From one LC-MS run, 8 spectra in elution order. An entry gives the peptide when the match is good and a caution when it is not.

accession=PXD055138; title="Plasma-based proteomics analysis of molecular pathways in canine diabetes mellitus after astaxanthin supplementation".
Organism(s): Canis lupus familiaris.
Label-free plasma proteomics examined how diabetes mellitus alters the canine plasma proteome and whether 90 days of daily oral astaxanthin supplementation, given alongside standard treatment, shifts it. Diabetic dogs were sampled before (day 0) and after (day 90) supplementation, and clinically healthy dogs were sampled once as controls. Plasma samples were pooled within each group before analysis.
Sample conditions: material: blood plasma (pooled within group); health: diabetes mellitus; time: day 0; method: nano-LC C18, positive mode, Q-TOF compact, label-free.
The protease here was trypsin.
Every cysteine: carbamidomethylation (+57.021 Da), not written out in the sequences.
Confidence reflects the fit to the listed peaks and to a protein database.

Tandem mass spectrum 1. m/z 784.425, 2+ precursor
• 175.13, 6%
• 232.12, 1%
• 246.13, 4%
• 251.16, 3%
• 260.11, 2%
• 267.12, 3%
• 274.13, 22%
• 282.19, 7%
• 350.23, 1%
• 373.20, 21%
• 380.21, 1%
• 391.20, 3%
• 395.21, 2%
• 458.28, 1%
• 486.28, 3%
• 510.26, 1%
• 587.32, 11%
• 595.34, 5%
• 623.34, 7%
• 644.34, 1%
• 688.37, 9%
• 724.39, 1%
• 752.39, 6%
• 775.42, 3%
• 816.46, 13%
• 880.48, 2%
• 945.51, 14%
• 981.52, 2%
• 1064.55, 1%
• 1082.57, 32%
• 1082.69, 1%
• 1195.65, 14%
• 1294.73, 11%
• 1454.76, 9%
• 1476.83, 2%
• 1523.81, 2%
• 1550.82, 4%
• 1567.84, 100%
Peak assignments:
- 391.20: y3
- 587.32: y5
- 688.37: y6
- 816.46: y7
- 945.51: y8
- 1082.57: y9
- 1195.65: y10
- 1294.73: y11
- 1454.76: y12
- 274.13: b2
- 373.20: b3
- 486.28: b4
- 623.34: b5
- 752.39: b6
- 880.48: b7
- 981.52: b8
- 1064.55: y9-H2O
- 246.13: a2
- 458.28: a4
- 595.34: a5
- 724.39: a6
- 775.42: precursor-H2O++
- 1567.84: precursor
- 232.12: internal CV-CO
- 251.16: internal LH
- 260.11: internal CV
- 350.23: internal VLH
- 395.21: internal HEK
- 510.26: internal CVLH
Sequences that fit:
1. LCVLHEKTPVSER (confident)
Backbone bonds with an ion: 9 of 12
Species: Canis lupus

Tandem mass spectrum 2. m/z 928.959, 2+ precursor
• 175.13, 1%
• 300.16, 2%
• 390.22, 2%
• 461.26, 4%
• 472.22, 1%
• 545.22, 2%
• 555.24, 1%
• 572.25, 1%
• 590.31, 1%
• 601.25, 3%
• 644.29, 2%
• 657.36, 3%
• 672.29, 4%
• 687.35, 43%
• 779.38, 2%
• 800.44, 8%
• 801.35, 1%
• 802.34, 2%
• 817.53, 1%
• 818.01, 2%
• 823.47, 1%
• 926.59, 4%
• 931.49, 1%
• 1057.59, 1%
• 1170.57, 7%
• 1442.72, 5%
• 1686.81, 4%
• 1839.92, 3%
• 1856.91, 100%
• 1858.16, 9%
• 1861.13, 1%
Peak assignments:
- 390.22: y3
- 461.26: y4
- 590.31: y5
- 687.35: y6
- 800.44: y7
- 657.36: y12++
- 1442.72: y13
- 779.38: y14++
- 1686.81: y15
- 300.16: b3
- 601.25: b6
- 672.29: b7
- 801.35: b8
- 1170.57: b11
- 644.29: a7
- 1856.91: precursor
Sequences that fit:
1. AVEDEGAEQKIPEATNR (confident)
Backbone bonds with an ion: 12 of 16

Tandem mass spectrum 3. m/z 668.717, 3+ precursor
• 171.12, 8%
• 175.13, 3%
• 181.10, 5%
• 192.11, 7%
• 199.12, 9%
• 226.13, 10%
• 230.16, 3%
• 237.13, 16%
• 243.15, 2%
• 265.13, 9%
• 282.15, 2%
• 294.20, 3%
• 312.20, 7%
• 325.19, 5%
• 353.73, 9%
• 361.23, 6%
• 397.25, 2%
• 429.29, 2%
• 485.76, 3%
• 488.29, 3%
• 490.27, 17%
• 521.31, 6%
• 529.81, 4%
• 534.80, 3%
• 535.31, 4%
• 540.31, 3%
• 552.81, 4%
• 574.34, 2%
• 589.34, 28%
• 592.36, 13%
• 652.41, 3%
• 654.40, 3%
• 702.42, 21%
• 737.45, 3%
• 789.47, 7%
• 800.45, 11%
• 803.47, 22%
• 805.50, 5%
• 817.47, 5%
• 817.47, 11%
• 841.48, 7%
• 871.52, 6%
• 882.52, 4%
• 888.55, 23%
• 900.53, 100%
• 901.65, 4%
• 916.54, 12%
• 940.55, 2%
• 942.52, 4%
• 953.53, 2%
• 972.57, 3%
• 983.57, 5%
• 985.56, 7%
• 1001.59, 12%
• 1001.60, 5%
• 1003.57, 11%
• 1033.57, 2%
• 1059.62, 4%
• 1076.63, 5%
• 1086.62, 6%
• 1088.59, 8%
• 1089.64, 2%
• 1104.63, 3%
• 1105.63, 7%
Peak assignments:
- 361.23: y3
- 490.27: y4
- 589.34: y5
- 702.42: y6
- 803.47: y7
- 900.53: y8
- 1001.59: y9
- 1088.59: y10
- 265.13: b2
- 521.31: b4
- 592.36: b5
- 817.47: b7
- 916.54: b8
- 1003.57: b9
- 1104.63: b10
- 552.81: b10++
- 882.52: y8-H2O
- 983.57: y9-H2O
- 574.34: b5-H2O
- 800.45: b7-NH3
- 985.56: b9-H2O
- 1086.62: b10-H2O
- 237.13: a2
- 789.47: a7
- 888.55: a8
- 1076.63: a10
- 226.13: internal PQ
- 312.20: internal PTL
- 325.19: internal PQV
- 429.29: internal TKKA
- 540.31: internal PTLVE
Sequences that fit:
1. YTKKAPQVSTPTLVEVSR (confident)
Backbone bonds with an ion: 12 of 17
Species: Canis lupus

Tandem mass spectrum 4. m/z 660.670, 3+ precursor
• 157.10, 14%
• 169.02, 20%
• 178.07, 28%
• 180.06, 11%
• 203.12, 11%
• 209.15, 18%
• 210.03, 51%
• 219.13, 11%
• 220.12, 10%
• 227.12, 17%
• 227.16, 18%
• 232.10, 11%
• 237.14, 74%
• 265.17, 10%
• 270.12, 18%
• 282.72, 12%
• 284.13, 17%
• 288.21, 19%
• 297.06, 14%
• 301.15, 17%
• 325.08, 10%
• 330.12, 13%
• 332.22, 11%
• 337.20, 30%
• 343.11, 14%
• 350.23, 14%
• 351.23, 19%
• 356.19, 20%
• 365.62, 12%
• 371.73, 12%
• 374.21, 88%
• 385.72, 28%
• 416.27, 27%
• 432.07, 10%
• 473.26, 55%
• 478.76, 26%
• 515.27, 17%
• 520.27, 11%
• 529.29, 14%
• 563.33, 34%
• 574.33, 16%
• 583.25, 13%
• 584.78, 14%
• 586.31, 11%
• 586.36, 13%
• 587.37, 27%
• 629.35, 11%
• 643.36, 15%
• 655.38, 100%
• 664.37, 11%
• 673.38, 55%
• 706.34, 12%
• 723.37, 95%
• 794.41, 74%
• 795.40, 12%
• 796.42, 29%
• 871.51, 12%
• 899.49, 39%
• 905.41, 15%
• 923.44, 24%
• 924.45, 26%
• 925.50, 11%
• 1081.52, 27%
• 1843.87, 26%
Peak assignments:
- 288.21: y2
- 416.27: y3
- 563.33: y4
- 723.37: y5
- 794.41: y6
- 923.44: y7
- 1081.52: y9
- 237.14: b2
- 374.21: b3
- 473.26: b4
- 586.36: b5
- 673.38: b6
- 337.20: b6++
- 385.72: b7++
- 899.49: b8
- 478.76: b9++
- 529.29: b10++
- 706.34: y5-NH3
- 905.41: y7-H2O
- 795.40: y14-NH3++
- 219.13: b2-H2O
- 356.19: b3-H2O
- 655.38: b6-H2O
- 520.27: b10-H2O++
- 584.78: b11-H2O++
- 209.15: a2
- 284.13: internal PEG
- 350.23: internal HVL
- 924.45: y7 M+1
Sequences that fit:
1. VHHVLSPEGTEACFQLR (confident)
Backbone bonds with an ion: 14 of 16
Species: Canis lupus

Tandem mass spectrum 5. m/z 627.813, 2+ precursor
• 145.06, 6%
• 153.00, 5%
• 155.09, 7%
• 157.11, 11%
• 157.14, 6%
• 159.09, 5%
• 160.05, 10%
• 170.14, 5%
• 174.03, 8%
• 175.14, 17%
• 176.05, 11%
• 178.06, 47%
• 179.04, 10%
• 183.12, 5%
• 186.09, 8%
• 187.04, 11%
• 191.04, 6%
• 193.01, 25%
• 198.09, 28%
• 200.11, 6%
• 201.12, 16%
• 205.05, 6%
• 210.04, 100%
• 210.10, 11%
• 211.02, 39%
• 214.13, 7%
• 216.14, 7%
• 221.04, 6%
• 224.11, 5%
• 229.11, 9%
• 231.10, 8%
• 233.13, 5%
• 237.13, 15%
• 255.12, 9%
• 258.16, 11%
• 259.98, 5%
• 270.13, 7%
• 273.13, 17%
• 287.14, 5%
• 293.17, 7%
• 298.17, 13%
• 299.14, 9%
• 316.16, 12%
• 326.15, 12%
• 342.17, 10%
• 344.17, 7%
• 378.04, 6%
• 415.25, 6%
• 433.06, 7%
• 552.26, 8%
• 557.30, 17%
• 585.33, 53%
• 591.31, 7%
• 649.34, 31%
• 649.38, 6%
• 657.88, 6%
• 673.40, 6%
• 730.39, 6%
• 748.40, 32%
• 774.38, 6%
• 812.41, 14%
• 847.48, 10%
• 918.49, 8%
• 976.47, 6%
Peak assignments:
- 649.34: y5
- 812.41: y6
- 145.06: b2
- 273.13: b4
- 344.17: b5
- 157.11: y1-H2O
- 748.40: y6-CH4SO
- 847.48: y7-CH4SO
- 198.09: b3-H2O
- 255.12: b4-H2O
- 326.15: b5-H2O
Sequences that fit:
1. GSAGAVYPMVM(+15.99)R (tentative)
2. GSAGAVYPM(+15.99)VMR (doubtful)
The doubt is over which residue is modified.

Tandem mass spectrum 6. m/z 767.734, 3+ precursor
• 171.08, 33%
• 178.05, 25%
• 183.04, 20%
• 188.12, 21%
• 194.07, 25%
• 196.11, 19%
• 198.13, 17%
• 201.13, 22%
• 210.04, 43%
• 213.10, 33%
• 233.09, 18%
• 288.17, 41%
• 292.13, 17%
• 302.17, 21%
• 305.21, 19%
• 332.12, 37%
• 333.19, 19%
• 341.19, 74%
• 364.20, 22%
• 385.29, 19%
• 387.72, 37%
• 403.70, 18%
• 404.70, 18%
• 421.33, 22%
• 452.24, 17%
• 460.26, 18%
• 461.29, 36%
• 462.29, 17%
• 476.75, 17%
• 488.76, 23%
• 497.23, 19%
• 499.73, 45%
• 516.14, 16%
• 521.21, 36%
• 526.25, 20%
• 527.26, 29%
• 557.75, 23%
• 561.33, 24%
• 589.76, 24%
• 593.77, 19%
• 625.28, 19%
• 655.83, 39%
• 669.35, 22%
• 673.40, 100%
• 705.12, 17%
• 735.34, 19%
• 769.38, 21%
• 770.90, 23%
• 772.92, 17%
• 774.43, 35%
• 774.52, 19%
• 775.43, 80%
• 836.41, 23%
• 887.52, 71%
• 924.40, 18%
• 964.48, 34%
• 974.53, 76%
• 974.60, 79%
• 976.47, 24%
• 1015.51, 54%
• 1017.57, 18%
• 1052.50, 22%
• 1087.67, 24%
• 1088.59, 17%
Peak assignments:
- 333.19: y2
- 461.29: y3
- 673.40: y5
- 774.43: y6
- 387.72: y6++
- 887.52: y7
- 974.53: y8
- 1087.67: y9
- 669.35: y11++
- 735.34: b6
- 403.70: b7++
- 964.48: b9
- 526.25: b10++
- 775.43: y14-NH3++
- 655.83: b12-NH3++
- 976.47: b18-NH3++
- 302.17: internal SLT
- 341.19: internal PDK
- 364.20: internal SYL
- 462.29: y3 M+1
Sequences that fit:
1. QSNNKYAASSYLSLTPDKWK (fairly confident)
Backbone bonds with an ion: 11 of 19

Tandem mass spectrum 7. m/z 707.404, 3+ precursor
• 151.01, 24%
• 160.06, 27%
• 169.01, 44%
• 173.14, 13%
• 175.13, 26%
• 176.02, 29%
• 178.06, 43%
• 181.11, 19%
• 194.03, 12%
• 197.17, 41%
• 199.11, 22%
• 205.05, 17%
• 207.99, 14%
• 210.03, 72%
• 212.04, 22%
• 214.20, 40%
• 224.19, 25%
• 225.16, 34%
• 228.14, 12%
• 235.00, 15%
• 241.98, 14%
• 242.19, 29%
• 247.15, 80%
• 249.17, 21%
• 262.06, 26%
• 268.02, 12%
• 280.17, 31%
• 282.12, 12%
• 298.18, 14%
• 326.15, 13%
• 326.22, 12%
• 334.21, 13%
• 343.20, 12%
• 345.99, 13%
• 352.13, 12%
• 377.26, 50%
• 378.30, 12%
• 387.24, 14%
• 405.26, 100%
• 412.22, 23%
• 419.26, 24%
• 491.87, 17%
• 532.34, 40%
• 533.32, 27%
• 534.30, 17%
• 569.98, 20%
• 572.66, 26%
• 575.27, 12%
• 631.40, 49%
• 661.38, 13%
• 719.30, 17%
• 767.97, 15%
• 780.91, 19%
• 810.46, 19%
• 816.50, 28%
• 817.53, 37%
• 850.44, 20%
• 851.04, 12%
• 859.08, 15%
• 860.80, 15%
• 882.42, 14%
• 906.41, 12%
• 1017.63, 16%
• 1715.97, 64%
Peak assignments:
- 419.26: y3
- 532.34: y4
- 631.40: y5
- 1715.97: y15
- 572.66: y15+++
- 242.19: b2
- 405.26: b3
- 816.50: b7
- 224.19: b2-H2O
- 225.16: b2-NH3
- 387.24: b3-H2O
- 343.20: b6-NH3++
- 214.20: a2
- 377.26: a3
- 412.22: internal PTVN
Sequences that fit:
1. KIYPTVNCQSLGKVILMR (fairly confident)
Backbone bonds with an ion: 6 of 17

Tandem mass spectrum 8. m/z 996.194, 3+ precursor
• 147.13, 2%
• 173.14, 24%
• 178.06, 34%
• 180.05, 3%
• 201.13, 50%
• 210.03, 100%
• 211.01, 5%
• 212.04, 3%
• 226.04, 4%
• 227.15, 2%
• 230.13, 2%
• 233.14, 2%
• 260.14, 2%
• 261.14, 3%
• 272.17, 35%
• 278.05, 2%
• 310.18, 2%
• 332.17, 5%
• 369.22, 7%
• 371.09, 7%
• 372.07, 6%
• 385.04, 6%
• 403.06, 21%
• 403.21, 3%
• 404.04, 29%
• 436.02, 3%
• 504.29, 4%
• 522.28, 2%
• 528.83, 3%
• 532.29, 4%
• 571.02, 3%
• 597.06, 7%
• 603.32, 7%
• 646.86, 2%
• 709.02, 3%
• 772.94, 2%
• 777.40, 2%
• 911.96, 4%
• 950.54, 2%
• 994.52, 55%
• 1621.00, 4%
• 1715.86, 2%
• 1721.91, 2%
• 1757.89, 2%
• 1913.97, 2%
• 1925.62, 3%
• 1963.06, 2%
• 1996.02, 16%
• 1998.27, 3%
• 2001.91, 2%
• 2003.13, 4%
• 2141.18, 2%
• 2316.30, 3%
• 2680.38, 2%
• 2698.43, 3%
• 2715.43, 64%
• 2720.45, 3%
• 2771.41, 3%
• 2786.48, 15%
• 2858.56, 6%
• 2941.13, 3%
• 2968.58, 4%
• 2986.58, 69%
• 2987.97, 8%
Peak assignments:
- 646.86: y11++
- 1913.97: y16
- 2141.18: y18
- 2715.43: y23
- 2786.48: y24
- 201.13: b2
- 272.17: b3
- 369.22: b4
- 532.29: b5
- 603.32: b6
- 911.96: b16++
- 2698.43: y23-NH3
- 173.14: a2
- 504.29: a5
- 2986.58: precursor
- 403.21: internal APYA
Sequences that fit:
1. SLAPYAQDVQEKLNHQLEGLAFQMKK (fairly confident)
Backbone bonds with an ion: 9 of 25
Species: Canis lupus